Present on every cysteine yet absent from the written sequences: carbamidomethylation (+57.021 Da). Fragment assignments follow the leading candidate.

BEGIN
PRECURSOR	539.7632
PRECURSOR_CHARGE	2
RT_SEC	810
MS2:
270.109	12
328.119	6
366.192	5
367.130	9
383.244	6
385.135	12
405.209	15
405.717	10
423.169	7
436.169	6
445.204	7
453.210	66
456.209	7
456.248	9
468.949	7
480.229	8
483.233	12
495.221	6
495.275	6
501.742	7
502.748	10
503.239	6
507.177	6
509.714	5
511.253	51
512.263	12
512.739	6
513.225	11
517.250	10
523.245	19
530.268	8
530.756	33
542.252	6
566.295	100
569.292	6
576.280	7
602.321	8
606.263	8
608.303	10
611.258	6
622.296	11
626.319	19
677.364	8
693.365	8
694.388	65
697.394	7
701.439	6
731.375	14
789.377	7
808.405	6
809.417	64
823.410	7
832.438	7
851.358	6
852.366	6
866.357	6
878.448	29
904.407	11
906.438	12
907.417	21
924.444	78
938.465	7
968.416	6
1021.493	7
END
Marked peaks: 453.210: y3 +YDR | 566.295: y4 +L | 694.388: y5 +K | 809.417: y6 +D | 405.209: y6++ | 924.444: y7 +D | 1021.493: y8 +P | 511.253: y8++ | 270.109: b3 +GPD | 385.135: b4 +D | 513.225: b5 +K | 626.319: b6 +L | 789.377: b7 +Y | 904.407: b8 +D | 677.364: y5-NH3 | 906.438: y7-H2O | 907.417: y7-NH3 | 367.130: b4-H2O | 495.221: b5-H2O | 608.303: b6-H2O | 530.756: prec-H2O++ | 456.209: internal-PDDK | 569.292: internal-PDDKL
ID: GPDDKLYDR
Certainty: 0.99
Runners-up: n/a
PTMs: none
Molecular formula: C46H71N13O17
Calculated monoisotopic mass: 1077.5091 Da
Error: +2.6 ppm
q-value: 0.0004
Measured neutral mass: 1077.512 Da
Order taken from the database: none

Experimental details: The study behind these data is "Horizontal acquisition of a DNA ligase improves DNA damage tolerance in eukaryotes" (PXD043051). Organism(s): Adineta vaga. Protease for the digest: trypsin. Data acquired on timsTOF Pro.